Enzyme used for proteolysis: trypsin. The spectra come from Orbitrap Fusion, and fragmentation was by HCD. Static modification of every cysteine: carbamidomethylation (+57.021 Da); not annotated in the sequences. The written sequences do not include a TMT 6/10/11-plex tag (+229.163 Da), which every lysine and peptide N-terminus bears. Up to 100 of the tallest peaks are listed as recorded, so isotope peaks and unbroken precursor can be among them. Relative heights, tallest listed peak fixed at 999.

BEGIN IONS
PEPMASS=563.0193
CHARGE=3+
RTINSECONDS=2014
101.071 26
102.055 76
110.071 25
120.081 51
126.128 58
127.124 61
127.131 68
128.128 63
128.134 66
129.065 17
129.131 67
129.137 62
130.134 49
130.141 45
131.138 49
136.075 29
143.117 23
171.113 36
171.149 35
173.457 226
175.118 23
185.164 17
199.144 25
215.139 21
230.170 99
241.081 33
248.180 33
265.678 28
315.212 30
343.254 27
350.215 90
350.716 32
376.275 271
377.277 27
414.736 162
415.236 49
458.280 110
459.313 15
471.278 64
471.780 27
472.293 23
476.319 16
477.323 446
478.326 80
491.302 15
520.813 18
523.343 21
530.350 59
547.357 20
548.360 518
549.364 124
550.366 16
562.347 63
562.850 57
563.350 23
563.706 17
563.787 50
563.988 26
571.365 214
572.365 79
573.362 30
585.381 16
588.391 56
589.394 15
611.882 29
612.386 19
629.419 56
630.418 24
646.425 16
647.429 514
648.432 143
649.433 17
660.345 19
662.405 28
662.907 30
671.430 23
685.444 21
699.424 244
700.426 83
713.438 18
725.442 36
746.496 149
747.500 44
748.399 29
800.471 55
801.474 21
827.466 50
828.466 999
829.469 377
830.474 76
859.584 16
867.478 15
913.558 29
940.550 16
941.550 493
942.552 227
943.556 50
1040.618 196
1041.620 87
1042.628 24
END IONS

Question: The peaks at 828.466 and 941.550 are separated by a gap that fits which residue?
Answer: The residue matching the gap of 113.084 is leucine or isoleucine (L/I), residue mass 113.084.

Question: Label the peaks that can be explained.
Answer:
ion	m/z
y1	376.275
y2	477.323
y3	548.360
y4	647.429
y5	746.496
y6	859.584
b1	343.254
b2	458.280
b3	571.365
b4	699.424
b5	828.466
b6	941.550
b7	1040.618
y2-H2O	459.313
y3-H2O	530.350
y3-H2O^2+	265.678
y4-H2O	629.419
y4-H2O^2+	315.212
a4	671.430
a5	800.471
a6	913.558
VA-CO internal	143.117
VA internal	171.113
VV-CO internal	171.149
VV internal	199.144
immonium Q	101.071
immonium E	102.055
whole tag	230.170
reporter	126.128
reporter	127.124
reporter	127.131
reporter	128.128
reporter	128.134
reporter	129.131
reporter	129.137
reporter	130.134
reporter	130.141
reporter	131.138
y1 isotope	377.277
y2 isotope	478.326
y3 isotope	549.364
y3 2nd isotope	550.366
b3 isotope	572.365
y4-H2O isotope	630.418
y4 isotope	648.432
y4 2nd isotope	649.433
b4 isotope	700.426
y5 isotope	747.500
a5 isotope	801.474
b5 isotope	829.469
b5 2nd isotope	830.474
b6 isotope	942.552
b6 2nd isotope	943.556
b7 isotope	1041.620
b7 2nd isotope	1042.628

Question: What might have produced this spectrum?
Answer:
1. LDLQELVVATK, 99%

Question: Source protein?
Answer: Coiled-coil domain-containing protein 40 (CCDC40, Q4G0X9), residues 308 to 318.